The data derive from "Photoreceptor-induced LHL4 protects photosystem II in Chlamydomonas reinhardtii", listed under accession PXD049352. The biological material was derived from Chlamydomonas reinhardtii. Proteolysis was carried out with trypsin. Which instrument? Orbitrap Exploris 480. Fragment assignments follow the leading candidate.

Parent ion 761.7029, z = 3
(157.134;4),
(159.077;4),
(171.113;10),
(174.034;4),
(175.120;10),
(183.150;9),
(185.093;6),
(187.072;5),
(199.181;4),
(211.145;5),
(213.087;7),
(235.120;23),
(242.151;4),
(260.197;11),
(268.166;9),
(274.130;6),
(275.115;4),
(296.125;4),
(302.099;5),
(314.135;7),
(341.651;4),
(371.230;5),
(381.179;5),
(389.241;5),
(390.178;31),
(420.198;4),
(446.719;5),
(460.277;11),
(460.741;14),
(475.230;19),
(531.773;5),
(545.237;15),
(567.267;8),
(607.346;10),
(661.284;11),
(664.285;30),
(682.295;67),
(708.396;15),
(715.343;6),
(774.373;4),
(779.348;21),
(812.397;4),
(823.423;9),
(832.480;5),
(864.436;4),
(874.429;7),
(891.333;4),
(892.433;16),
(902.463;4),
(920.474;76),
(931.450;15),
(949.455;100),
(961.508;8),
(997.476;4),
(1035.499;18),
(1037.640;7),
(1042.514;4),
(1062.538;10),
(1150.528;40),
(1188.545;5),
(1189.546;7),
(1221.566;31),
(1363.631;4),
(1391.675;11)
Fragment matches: y2 = 260.197, y3 = 389.241, y4 = 460.277, y5 = 607.346, y6 = 708.396, y7 = 823.423, y8 = 920.474, y8++ = 460.741, y9 = 1035.499, y10 = 1150.528, y11 = 1221.566, y13 = 1391.675, b2 = 235.120, b5 = 420.198, b6 = 567.267, b7 = 682.295, b7++ = 341.651, b8 = 779.348, b8++ = 390.178, b9 = 892.433, b9++ = 446.719, b10 = 949.455, b10++ = 475.230, b11 = 1062.538, b11++ = 531.773, b14 = 1363.631, y3-H2O = 371.230, y8-H2O = 902.463, b3-H2O = 274.130, b7-H2O = 664.285, b9-H2O = 874.429, b10-H2O = 931.450, a9 = 864.436, int AD-CO = 159.077, int LG = 171.113, int PL-CO = 183.150, int DP-CO = 185.093, int AD = 187.072, int PL = 211.145, int DP = 213.087, int GLA = 242.151, int PLG = 268.166, int PDT-H2O = 296.125, int ADD = 302.099, int PDT = 314.135, int PGGAFD = 545.237, int PDTFAE = 661.284
Rank 1: HPGGAFDPLGLADDPDTFAELK [confident, 99%]
PTMs: none
Calculated monoisotopic mass: 2282.0855 Da
Precursor mass error: +0.6 ppm
Observed mass: 2282.087 Da